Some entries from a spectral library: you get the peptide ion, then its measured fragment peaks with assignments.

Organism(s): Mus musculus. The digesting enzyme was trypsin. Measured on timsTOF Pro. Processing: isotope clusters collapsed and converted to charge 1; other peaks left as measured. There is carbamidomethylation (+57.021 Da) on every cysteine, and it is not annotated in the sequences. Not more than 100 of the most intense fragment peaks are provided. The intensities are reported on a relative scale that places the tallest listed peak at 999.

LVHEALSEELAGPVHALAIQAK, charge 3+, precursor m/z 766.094
#1 265.1288 <47>
#2 299.2132 <44>
#3 326.1673 <90>
#4 332.2056 <69> (b3-H2O)
#5 346.1251 <65> (int. SEE)
#6 350.2198 <170> (b3)
#7 357.0309 <91>
#8 371.1924 <56> (int. ELAG)
#9 375.2030 <66>
#10 377.1833 <47>
#11 394.1853 <47>
#12 395.1923 <72>
#13 397.2393 <85>
#14 450.2180 <58>
#15 451.2648 <147> (a4)
#16 455.2574 <52>
#17 458.1617 <43>
#18 459.2947 <74> (y4)
#19 462.2530 <65>
#20 466.2263 <63>
#21 479.2602 <129> (b4)
#22 484.2395 <94>
#23 524.8110 <48>
#24 530.2430 <77>
#25 530.3294 <129> (y5)
#26 534.2810 <54>
#27 550.3001 <300> (b5)
#28 556.3171 <74>
#29 557.1113 <58>
#30 572.3040 <52>
#31 586.3358 <49>
#32 589.3427 <51> (int. PVHALA)
#33 622.2664 <109>
#34 635.3710 <68>
#35 644.4227 <103>
#36 645.3859 <70>
#37 647.3717 <64>
#38 663.3797 <152> (b6)
#39 667.3034 <77>
#40 672.3789 <90>
#41 686.2795 <73>
#42 709.4159 <97> (y14^2)
#43 714.4493 <251> (y7)
#44 722.3719 <62>
#45 728.7352 <112>
#46 741.3517 <73>
#47 750.4138 <67> (b7)
#48 752.3094 <64>
#49 759.4501 <65>
#50 773.9280 <62> (y15^2)
#51 792.4224 <137>
#52 813.4189 <67>
#53 830.4759 <47>
#54 851.5140 <156> (y8)
#55 852.5063 <148>
#56 856.2953 <68>
#57 860.4255 <54>
#58 870.9717 <61>
#59 873.4562 <62>
#60 905.4980 <51>
#61 910.5203 <49>
#62 919.3765 <58>
#63 921.4583 <43>
#64 924.4714 <47>
#65 947.4437 <999>
#66 964.4647 <112>
#67 974.5240 <107>
#68 1008.5135 <97> (b9)
#69 1025.4670 <58>
#70 1031.5819 <96>
#71 1043.5721 <59>
#72 1046.5164 <135>
#73 1047.6218 <94> (y10)
#74 1048.5164 <52>
#75 1053.5323 <47>
#76 1074.5831 <68>
#77 1104.6500 <208> (y11)
#78 1104.6617 <105>
#79 1122.5955 <45>
#80 1175.6241 <73>
#81 1175.7085 <129> (y12)
#82 1190.5536 <186>
#83 1190.5817 <118>
#84 1249.6519 <60> (b12)
#85 1287.6060 <915>
#86 1289.7725 <44>
#87 1371.6722 <132>
#88 1441.7120 <74>
#89 1513.7935 <48>
#90 1530.6873 <218>
#91 1532.7617 <143>
#92 1634.8748 <95>
#93 1749.9830 <63>
#94 1818.0049 <90> (y18)
#95 1837.9875 <208> (b18)
#96 1949.0815 <91>
#97 2084.0977 <93>
#98 2084.1165 <957> (y20)
#99 2296.2708 <646> (precursor)
#100 2297.5879 <44>
ID confidence: secure